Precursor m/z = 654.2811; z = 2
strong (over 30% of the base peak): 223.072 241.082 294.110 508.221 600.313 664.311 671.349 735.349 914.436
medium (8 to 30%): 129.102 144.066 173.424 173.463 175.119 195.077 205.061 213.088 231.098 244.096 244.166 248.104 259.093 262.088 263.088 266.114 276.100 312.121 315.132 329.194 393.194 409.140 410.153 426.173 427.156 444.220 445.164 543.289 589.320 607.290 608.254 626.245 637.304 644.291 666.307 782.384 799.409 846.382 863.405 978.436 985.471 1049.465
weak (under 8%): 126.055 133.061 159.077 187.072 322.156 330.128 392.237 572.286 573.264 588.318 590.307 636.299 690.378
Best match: (ac)-ESADQAGVDAM(ox)R
Certainty: highly likely
Modifications: acetylation on the N-terminus and oxidation on M11
Calculated monoisotopic mass: 1306.5459 Da
Intensity explained: 61%
Bond coverage: 10 of 11
Protein match: Fructose-1,6-bisphosphatase (glpX, D5RCD7)
Residues: 30-41
Species: Fusobacterium nucleatum
Peak labels:
175.119,y1
322.156,y2
393.194,y3
508.221,y4
607.290,y5
664.311,y6
735.349,y7
863.405,y8
978.436,y9
1049.465,y10
259.093,b2
330.128,b3
445.164,b4
329.194,y3-CH4SO
444.220,y4-CH4SO
543.289,y5-CH4SO
600.313,y6-CH4SO
671.349,y7-CH4SO
799.409,y8-CH4SO
846.382,y8-NH3
914.436,y9-CH4SO
985.471,y10-CH4SO
241.082,b2-H2O
312.121,b3-H2O
626.245,b6-H2O
144.066,a1
231.098,a2
315.132,internal ADQ

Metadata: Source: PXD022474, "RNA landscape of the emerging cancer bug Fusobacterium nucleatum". This sample is of Fusobacterium nucleatum subsp. nucleatum ATCC 23726 origin. The sample was digested using trypsin. Fragmentation was carried out by HCD, with Orbitrap Fusion as the instrument.